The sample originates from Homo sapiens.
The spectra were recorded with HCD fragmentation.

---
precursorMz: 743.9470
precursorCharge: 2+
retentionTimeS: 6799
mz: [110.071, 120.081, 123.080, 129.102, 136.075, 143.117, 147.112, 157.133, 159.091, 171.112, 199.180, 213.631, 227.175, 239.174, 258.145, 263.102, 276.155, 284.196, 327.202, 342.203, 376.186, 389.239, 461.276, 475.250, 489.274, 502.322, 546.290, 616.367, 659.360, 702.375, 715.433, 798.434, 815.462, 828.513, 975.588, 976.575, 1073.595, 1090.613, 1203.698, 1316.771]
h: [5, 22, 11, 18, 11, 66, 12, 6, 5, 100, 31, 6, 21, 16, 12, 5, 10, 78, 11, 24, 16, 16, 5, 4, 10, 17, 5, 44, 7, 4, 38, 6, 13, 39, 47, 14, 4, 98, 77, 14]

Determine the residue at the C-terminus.
Lysine (K)

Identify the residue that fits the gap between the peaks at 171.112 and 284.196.
A difference of 113.084 is observed; it matches leucine or isoleucine (L/I), residue mass 113.084.

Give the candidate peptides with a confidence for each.
  AVILDFLVNLLEK | 99%

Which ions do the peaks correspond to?
- 147.112: y1
- 276.155: y2
- 389.239: y3
- 502.322: y4
- 616.367: y5
- 715.433: y6
- 828.513: y7
- 975.588: y8
- 1090.613: y9
- 1203.698: y10
- 1316.771: y11
- 171.112: b2
- 284.196: b3
- 129.102: y1-H2O
- 258.145: y2-H2O
- 1073.595: y9-NH3
- 143.117: a2
- 199.180: internal IL-CO
- 227.175: internal IL
- 263.102: internal DF
- 327.202: internal LVN
- 342.203: internal ILD
- 376.186: internal LDF
- 120.081: imm. F

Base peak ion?
m/z 171.112 corresponds to b2, i.e. the first 2 residues (AV), charge 1+.

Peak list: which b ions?
b2 and b3.

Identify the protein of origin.
Collagen alpha-3(VI) chain (COL6A3, P12111), residues 259 to 271.